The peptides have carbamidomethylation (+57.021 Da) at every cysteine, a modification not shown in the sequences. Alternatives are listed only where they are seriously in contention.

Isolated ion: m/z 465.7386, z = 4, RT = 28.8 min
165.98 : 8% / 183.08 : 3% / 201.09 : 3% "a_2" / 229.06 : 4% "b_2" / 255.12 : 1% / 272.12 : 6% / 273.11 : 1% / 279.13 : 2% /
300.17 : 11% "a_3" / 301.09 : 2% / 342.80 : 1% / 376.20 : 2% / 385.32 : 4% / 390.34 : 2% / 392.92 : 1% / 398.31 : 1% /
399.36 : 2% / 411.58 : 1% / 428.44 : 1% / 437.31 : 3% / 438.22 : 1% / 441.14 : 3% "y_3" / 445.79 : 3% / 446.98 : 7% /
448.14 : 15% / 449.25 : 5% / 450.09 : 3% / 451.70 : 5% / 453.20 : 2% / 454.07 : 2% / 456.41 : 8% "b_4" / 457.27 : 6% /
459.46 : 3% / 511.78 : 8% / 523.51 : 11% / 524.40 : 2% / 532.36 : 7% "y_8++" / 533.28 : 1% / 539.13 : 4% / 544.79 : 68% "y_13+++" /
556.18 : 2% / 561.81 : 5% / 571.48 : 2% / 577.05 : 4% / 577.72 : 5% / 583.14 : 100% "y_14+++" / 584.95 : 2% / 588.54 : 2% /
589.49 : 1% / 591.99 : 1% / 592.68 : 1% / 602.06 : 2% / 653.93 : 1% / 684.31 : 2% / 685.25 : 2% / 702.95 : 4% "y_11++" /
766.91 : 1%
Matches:
- IDVKNNLQIHEDFM(ox)K (99%)
PTMs: oxidation on M14
Chemical formula: C81H130N22O26S
Theoretical neutral mass: 1858.9247 Da
Precursor mass error: +0.3 ppm
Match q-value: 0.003
Cleavage: one end was not made by the enzyme

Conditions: Sample conditions: run type: standard; material: synthetic tryptic peptide pool. Fragmentation was carried out by CID, with Orbitrap Fusion ETD as the instrument. Fragment tolerance: 0.5 m/z. No biological sample was used; the peptides were synthesised.